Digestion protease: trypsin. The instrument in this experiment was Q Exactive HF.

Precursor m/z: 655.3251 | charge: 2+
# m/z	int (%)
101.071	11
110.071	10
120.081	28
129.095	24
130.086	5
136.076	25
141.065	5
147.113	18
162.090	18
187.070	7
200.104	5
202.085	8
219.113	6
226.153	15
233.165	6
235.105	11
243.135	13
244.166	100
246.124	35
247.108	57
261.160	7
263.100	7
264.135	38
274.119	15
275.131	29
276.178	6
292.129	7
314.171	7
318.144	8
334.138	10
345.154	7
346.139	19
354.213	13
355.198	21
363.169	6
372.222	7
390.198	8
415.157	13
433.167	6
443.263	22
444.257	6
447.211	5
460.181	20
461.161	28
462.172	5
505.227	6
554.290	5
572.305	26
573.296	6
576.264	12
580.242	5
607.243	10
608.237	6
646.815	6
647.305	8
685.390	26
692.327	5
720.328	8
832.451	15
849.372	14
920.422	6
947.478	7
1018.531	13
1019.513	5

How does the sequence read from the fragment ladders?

The precursor sits at m/z 655.3251 with charge 2+, so the neutral mass is 1308.636 Da.

y series from the C-terminal end, starting value H2O + H+ (19.018):
y1 147.113: +128.095 = K
y2 244.166: +97.053 = P
y3 372.222: +128.056 = Q
y4 443.263: +71.041 = A
y5 572.305: +129.042 = E
y6 685.390: +113.085 = L/I
y7 832.451: +147.061 = F
y8 947.478: +115.027 = D
y9 1018.531: +71.053 = A
Mass difference, last y ion to MH+: 291.11 = perhaps Q + Y (order unknown)

b series, read from the N-terminus, beginning at a proton (1.007):
b2 292.129: +291.122 = perhaps Q + Y (order unknown)
b3 363.169: +71.040 = A

These singly charged ions give only part of the sequence: (291.122 Da)ADFLEAQPK. Leu and Ile weigh the same, so both are written L.

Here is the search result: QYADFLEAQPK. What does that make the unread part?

- QY: calculated 291.122, observed 291.122
The peptide's calculated mass is 1308.635 Da.

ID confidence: near certain
Identified fragments: 147.113 y1+ +K, 244.166 y2+ +P, 372.222 y3+ +Q, 443.263 y4+ +A, 572.305 y5+ +E, 685.390 y6+ +L, 832.451 y7+ +F, 947.478 y8+ +D, 1018.531 y9+ +A, 292.129 b2+ +QY, 363.169 b3+ +A, 130.086 y1-NH3+, 354.213 y3-H2O+, 355.198 y3-NH3+, 554.290 y5-H2O+, 274.119 b2-H2O+, 345.154 b3-H2O+, 346.139 b3-NH3+, 460.181 b4-H2O+, 461.161 b4-NH3+, 607.243 b5-H2O+, 608.237 b5-NH3+, 720.328 b6-H2O+, 849.372 b7-H2O+, 920.422 b8-H2O+, 101.071 a1+, 264.135 a2+, 646.815 prec-NH3++, 187.070 internal AD, 200.104 internal AQ, 233.165 internal FL-CO, 243.135 internal LE, 261.160 internal FL, 314.171 internal LEA, 334.138 internal ADF, 505.227 internal DFLE, 120.081 F immonium, 136.076 Y immonium